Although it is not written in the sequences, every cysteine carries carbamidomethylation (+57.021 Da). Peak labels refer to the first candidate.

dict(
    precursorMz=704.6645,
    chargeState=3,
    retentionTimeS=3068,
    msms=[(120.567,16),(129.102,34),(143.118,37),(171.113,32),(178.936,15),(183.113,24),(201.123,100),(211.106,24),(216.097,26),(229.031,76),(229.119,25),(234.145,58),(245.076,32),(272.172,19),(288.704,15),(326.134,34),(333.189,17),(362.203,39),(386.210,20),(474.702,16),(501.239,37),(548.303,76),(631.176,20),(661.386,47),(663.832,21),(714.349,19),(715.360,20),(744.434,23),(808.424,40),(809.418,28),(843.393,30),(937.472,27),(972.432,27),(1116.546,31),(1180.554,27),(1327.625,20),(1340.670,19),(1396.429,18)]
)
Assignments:
| m/z | ion |
|---|---|
| 272.172 | y2 +PR |
| 386.210 | y3 +N |
| 501.239 | y4 +D |
| 714.349 | y6 +NV |
| 843.393 | y7 +E |
| 972.432 | y8 +E |
| 171.113 | b2 +GL |
| 143.118 | a2 |
Suggested sequence: GLSSPEQSPGTVEENVDNPR
Certainty: fairly high
PTMs: none
Formula: C86H138N26O36
Organism: Homo sapiens
Order not fixed by the main ion series: G1-L2, S3-V12, N15-V16, P19-R20
Probable co-eluting peptide: EVDEQM(+15.99)LSVQSK, charge 2, m/z 704.83; its peaks: b2 229.119, y2 234.145, y3 362.203, y5 548.303, y6 661.386, y7 808.424

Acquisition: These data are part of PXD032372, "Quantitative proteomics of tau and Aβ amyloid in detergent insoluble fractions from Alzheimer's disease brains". Source species: Homo sapiens. Sample conditions: material: frontal cortex; clinical group: Alzheimer's disease. Proteins were cut into peptides with trypsin. Acquisition: HCD on Orbitrap Eclipse.